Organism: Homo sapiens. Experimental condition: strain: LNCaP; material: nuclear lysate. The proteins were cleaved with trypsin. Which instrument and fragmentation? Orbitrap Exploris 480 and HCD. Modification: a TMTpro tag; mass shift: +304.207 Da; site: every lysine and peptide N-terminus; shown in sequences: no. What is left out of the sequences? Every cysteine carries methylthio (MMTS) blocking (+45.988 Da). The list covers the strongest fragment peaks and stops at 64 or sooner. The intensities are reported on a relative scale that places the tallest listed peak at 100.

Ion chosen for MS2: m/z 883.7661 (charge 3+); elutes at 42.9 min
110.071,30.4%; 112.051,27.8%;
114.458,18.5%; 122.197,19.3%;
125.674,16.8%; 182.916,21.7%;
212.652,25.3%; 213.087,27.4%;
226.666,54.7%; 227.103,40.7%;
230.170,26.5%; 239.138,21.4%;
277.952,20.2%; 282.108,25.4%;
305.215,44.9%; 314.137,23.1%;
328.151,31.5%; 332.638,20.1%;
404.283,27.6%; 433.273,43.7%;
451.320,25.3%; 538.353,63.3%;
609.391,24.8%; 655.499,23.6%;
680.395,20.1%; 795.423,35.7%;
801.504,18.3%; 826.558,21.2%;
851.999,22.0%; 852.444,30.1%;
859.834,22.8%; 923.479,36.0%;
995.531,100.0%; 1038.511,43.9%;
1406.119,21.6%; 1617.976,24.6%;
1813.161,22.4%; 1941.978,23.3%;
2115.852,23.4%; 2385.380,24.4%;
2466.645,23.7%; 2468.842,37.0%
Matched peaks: y1+ +K at 451.320; y2+ +S at 538.353; y3+ +A at 609.391; y7+ at 995.531; b1+ +V at 404.283; b3+ +FE at 680.395; b4+ +D at 795.423; b5+ +G at 852.444; b6+ +A at 923.479; b7+ +D at 1038.511; internal-SPE at 314.137; internal-PET at 328.151; tag ion at 305.215
Proposed peptides:
1. VFEDGADTTSPETPDSSASK, very strong, 99%
Molecular formula: C100[13C]14H179N23[15N]4O44 | Precursor error: -7.0 ppm | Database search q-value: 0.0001 | Species: Homo sapiens | Precursor neutral mass: 2648.276 Da | Termini: one end was not made by the enzyme